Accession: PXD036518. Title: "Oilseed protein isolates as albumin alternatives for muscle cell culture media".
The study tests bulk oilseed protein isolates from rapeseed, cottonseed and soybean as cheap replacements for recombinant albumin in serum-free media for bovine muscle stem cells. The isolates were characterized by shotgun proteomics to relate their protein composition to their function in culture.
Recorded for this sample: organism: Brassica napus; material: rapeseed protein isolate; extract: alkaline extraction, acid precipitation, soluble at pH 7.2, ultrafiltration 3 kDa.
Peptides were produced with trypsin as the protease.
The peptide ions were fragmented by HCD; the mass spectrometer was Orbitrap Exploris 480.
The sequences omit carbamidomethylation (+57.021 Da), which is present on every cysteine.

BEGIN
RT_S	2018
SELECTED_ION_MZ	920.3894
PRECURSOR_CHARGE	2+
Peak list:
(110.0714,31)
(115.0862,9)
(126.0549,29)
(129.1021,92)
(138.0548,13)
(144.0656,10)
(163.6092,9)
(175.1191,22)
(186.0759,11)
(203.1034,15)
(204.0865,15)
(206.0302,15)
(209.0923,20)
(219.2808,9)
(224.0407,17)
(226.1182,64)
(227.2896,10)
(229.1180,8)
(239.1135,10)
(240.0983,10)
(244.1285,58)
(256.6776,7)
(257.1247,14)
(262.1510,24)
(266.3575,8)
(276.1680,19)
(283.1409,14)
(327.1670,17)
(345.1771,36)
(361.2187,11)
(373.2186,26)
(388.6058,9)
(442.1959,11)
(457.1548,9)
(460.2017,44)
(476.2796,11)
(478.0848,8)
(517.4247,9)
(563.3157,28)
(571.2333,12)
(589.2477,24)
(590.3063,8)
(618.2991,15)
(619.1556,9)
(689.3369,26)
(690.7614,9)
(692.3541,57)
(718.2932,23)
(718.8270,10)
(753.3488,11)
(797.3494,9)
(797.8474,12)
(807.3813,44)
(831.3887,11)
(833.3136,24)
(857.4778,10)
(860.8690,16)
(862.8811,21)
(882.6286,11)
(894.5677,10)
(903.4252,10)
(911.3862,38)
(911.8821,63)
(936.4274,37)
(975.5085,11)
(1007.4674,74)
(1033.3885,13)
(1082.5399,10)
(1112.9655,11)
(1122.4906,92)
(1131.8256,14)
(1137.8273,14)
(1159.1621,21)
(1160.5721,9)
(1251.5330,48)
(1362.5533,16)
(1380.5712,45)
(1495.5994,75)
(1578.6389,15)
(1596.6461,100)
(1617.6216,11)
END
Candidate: DKTDEEDAEDESSIRT
Probability correct: 0.99
Elemental formula: C71H114N20O37; Calculated mass: 1838.7654 Da; Error: -0.6 ppm; Explained intensity: 60%; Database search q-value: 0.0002; Protein: BnaCnng27950D protein (BnaCnng27950D, O65725); Residues whose order the peaks leave open: S13-I14
Fragment ions:
276.1680	y2
476.2796	y4
563.3157	y5
692.3541	y6
807.3813	y7
936.4274	y8
1007.4674	y9
1122.4906	y10
1251.5330	y11
1380.5712	y12
1495.5994	y13
1596.6461	y14
862.8811	y15^2
244.1285	b2
345.1771	b3
460.2017	b4
589.2477	b5
718.2932	b6
833.3136	b7
1033.3885	b9
860.8690	b15^2
1362.5533	y12-18
1578.6389	y14-18
226.1182	b2-18
327.1670	b3-18
442.1959	b4-18
571.2333	b5-18
911.3862	parent-18^2
911.8821	parent-17^2